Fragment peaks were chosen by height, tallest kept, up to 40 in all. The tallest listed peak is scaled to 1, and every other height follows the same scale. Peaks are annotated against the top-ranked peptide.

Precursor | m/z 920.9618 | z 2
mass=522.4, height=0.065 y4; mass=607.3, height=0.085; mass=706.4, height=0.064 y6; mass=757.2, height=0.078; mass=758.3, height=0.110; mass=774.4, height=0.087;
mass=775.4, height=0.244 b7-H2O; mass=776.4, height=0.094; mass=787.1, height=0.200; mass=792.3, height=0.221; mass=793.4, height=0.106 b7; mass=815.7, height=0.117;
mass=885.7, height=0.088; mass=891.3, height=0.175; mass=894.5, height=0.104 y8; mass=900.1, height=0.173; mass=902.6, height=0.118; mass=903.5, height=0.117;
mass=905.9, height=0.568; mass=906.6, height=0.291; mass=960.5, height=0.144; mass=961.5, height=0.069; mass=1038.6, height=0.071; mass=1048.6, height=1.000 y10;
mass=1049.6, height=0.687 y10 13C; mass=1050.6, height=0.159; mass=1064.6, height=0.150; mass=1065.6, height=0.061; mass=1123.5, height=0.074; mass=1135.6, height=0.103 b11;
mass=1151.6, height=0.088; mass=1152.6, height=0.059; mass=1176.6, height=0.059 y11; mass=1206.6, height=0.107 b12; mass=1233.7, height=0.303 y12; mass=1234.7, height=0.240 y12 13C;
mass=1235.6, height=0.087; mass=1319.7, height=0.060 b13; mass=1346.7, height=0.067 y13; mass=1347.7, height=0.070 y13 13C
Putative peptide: FTN[+0.9840]MLGQPGSTALDLFK (0.75); FTNMLGQ[+0.9840]PGSTALDLFK (0.15)
The site of the modification is ambiguous.
Organism: Homo sapiens
Measured neutral mass: 1839.909 Da

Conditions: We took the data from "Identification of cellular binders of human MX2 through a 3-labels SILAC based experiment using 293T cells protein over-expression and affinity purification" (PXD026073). Sample organism: Homo sapiens. Conditions of this sample: strain: 293T; material: cell lysate; extract: streptavidin affinity purification. Digestion protease: trypsin. Source instrument: LTQ Orbitrap Velos. Fragments were measured at unit resolution, so match them within 0.5 m/z.